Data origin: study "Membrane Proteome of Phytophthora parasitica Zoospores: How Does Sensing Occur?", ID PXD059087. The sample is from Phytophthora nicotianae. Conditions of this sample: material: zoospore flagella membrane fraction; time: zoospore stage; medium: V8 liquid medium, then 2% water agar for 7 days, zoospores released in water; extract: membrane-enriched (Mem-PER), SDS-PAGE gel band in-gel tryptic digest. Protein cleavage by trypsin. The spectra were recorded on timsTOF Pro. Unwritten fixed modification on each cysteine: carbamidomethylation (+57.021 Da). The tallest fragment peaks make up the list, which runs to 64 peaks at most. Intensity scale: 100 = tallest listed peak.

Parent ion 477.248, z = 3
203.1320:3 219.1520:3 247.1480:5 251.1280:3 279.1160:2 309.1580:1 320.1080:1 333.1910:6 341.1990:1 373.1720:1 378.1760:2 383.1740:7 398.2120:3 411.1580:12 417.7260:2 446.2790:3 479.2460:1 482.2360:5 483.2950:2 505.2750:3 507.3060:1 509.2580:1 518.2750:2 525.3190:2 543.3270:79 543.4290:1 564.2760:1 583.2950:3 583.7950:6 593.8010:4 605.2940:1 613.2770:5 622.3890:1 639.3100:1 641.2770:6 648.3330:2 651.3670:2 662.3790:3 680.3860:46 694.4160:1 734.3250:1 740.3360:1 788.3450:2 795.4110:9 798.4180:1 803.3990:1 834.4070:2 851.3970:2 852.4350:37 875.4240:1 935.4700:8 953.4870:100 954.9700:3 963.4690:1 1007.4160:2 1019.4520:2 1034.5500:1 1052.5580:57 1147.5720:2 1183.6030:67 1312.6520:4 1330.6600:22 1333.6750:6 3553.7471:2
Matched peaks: 333.1910 (y3), 446.2790 (y4), 543.3270 (y5), 680.3860 (y6), 795.4110 (y7), 398.2120 (y7(2+)), 852.4350 (y8), 953.4870 (y9), 1052.5580 (y10), 1183.6030 (y11), 1330.6600 (y12), 247.1480 (b2), 525.3190 (y5-18), 662.3790 (y6-18), 834.4070 (y8-18), 935.4700 (y9-18), 1034.5500 (y10-18), 518.2750 (y10-17(2+)), 583.2950 (y11-18(2+)), 583.7950 (y11-17(2+)), 1312.6520 (y12-18), 219.1520 (a2), 279.1160 (int. FM), 373.1720 (int. VTGD)
First choice: VFMVTGDHPLTGR
Confidence: firm, 99%
Mods: none | Chemical formula: C63H100N18O18S | Bond coverage: 10 of 12 | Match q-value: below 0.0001 | Precursor neutral mass: 1428.722 Da | Order not fixed by the main ion series: T11-R13